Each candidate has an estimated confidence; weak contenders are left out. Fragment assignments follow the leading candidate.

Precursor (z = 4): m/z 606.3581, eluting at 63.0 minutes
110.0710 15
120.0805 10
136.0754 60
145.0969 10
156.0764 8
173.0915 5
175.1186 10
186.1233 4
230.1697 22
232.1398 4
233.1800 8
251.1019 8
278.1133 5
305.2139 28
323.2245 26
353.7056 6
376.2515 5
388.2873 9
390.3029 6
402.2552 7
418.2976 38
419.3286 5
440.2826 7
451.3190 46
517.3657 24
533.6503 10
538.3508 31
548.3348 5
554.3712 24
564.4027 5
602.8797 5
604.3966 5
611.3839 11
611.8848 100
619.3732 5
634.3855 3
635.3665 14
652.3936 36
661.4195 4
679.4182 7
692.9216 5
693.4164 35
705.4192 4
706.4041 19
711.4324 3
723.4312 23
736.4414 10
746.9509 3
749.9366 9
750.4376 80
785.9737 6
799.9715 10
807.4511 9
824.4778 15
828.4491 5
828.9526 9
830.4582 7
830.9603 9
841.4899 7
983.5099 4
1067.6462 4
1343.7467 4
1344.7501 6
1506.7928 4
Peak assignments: nothing assigned
Best candidate: none found
Measured neutral mass: 2421.403 Da

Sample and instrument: The biological material was derived from Homo sapiens. Proteolysis was carried out with trypsin. MS2 spectra: HCD, acquired on Orbitrap Exploris 480.